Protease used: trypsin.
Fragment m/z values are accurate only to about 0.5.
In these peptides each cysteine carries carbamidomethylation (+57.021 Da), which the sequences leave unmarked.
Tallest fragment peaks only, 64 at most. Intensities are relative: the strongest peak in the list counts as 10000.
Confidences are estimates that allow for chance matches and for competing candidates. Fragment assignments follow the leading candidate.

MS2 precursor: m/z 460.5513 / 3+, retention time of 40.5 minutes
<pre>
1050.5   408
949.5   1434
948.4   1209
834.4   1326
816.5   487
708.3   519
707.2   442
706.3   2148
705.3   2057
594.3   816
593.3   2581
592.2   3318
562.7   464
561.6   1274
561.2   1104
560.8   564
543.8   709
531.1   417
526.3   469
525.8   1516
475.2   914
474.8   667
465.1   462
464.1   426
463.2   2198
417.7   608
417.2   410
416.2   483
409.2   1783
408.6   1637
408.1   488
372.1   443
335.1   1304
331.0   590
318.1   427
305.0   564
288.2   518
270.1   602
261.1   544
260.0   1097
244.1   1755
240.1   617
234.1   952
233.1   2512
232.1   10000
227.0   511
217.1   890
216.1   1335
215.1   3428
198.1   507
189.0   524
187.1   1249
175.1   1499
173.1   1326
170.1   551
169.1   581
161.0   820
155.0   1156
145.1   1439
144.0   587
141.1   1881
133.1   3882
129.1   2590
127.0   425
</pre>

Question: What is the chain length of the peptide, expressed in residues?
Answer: Its length is 11 residues.

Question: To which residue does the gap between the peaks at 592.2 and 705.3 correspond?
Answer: Difference 113.1, in line with leucine or isoleucine (L/I) (residue mass 113.1).

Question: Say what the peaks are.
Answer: a1 (133.1); y1 (175.1); a2 (232.1); b2 (260.0); y2-NH3 (318.1); b3 (331.0); y2 (335.1); y6-NH3 2+ or y6-H2O 2+ (408.6); y3 (463.2); y3 isotope (464.1); y7 2+ (474.8); y9 2+ (561.2); y4 (592.2); y5 (705.3); y7 (948.4)

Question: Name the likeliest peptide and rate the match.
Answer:
  CVATDQLEKCR (confidence 99%)

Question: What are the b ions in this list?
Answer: b2 and b3.

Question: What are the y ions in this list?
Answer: y1, y2, y3, y4, y5, y7 and y9.

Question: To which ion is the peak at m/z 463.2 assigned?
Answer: You are looking at y3 at m/z 463.2, which corresponds to the last 3 residues (KCR), charge 1+.

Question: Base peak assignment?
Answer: m/z 232.1 is identified as a2, representing the first 2 residues (CV), charge 1+, minus CO.